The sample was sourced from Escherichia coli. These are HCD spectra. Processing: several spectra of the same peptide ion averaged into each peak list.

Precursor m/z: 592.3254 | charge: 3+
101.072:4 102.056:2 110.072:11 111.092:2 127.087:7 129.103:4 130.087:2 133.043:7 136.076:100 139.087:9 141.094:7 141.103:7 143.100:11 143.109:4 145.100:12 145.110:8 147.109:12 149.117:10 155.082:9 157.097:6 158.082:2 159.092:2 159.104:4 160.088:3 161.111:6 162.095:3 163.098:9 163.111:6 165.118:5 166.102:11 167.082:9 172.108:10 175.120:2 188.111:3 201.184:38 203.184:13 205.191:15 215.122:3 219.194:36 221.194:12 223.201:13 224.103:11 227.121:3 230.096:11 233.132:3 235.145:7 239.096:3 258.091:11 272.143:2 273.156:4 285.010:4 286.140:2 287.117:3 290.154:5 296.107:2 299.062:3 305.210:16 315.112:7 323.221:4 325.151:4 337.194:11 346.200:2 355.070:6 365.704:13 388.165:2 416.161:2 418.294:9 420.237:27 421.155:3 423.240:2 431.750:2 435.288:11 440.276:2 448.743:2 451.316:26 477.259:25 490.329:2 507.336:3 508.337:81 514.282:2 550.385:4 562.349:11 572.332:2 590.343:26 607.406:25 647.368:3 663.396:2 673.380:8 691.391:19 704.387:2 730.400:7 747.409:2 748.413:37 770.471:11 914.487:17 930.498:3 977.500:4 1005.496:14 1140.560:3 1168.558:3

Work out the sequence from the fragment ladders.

Neutral precursor mass: 1773.954 Da, from m/z 592.3254 at charge 3+.

Reading from the C-terminal end, the y series starts at water plus a proton (19.018):
y1 451.316: +432.298 = K(+304.21)
y2 508.337: +57.021 = G
y3 607.406: +99.069 = V
y4 770.471: +163.065 = Y
y ion 930.498: +160.027 = possibly C + G
Gap from the last y ion to MH+: 844.46 = residues left unassigned

Start at 1.007 (a proton) and follow the b series from the N-terminus:
b1 420.237: +419.230 = tentatively D, after taking off the terminal +304.21
b2 477.259: +57.022 = G
b3 590.343: +113.084 = L/I
b4 691.391: +101.048 = T
b5 748.413: +57.022 = G
b7 1005.496: +257.083 = possibly E + Q
b8 1168.558: +163.062 = Y
Last b -> MH+ - H2O (whole peptide): 588.39 = possibly K(+304.21) + R

b 748.413 plus y 930.498 differs from the neutral mass plus two protons by 97.06 = P

Sequence with mass gaps: [gap 419.230]GLTGP[gap 160.027]YVGK[+304.2054]. Read L as L or I.

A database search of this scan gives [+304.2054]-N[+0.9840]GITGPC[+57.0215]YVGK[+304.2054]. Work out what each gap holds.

- [+304.2054]-N[+0.9840]: calculated 419.232, observed 419.230
- C[+57.0215]: calculated 160.031, observed 160.027
Calculated mass 1773.954 Da; observed 1773.954 Da.

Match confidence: near certain
What each peak is: Imm-Y = 136.08, y2 = 508.34, b5 = 748.41, b1 = 420.24, b3 = 590.34, y1 = 451.32, y3 = 607.41, b2 = 477.26, b4 = 691.39, intact tag = 305.21, b7 = 1005.50, a3 = 562.35, y4 = 770.47, internal PC[+57.0215]-CO = 230.10, internal PC[+57.0215] = 258.09, internal GP = 155.08, b4-H2O = 673.38, b5-H2O = 730.40, Imm-C(cam) = 133.04, internal GP-CO = 127.09, internal GPC[+57.0215] = 315.11, internal VG = 157.10, a7 = 977.50, internal VG-CO = 129.10, b8 = 1168.56, y5 = 930.50, internal PC[+57.0215]Y = 421.16, a8 = 1140.56, y2-H2O = 490.33, b3-H2O = 572.33, a4 = 663.40, y6 2+ = 514.28, internal TGPC[+57.0215] = 416.16